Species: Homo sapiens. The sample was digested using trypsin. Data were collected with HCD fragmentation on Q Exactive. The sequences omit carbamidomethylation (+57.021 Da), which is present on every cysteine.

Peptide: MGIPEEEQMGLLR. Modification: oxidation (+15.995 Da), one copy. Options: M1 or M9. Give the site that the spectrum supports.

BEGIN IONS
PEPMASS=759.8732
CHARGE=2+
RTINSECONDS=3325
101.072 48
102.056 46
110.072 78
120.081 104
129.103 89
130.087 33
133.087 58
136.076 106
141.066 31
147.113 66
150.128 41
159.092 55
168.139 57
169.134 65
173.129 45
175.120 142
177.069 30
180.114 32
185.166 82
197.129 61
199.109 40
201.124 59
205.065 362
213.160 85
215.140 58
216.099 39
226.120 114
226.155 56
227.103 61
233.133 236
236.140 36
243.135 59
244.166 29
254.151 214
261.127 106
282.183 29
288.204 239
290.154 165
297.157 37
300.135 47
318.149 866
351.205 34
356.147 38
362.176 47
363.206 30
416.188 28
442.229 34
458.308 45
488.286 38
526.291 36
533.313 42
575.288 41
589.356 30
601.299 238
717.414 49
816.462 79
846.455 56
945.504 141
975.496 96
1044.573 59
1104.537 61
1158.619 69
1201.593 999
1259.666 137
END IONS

Putting the modification on M1 matches b2 at 205.065, b3 at 318.149 and y10 at 1201.593; putting it on M9 does not. The modification sits at M1, so the peptide is M(ox)GIPEEEQMGLLR.

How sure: 0.99
Peak labels: 1201.593 y10 | 318.149 b3 | 205.065 b2 | 288.204 y2 | 601.299 y10²⁺ | 254.151 b3-CH4SO | 290.154 a3 | 175.120 y1 | 975.496 y8 | 1104.537 y9 | 227.103 internal PE | 846.455 y7 | 717.414 y6 | 101.072 imm. Q | 300.135 b3-H2O | 102.056 imm. E | 458.308 y4 | 199.109 internal PE-CO | 356.147 internal PEE | 351.205 b4-CH4SO | 141.066 b2-CH4SO | 177.069 a2 | 589.356 y5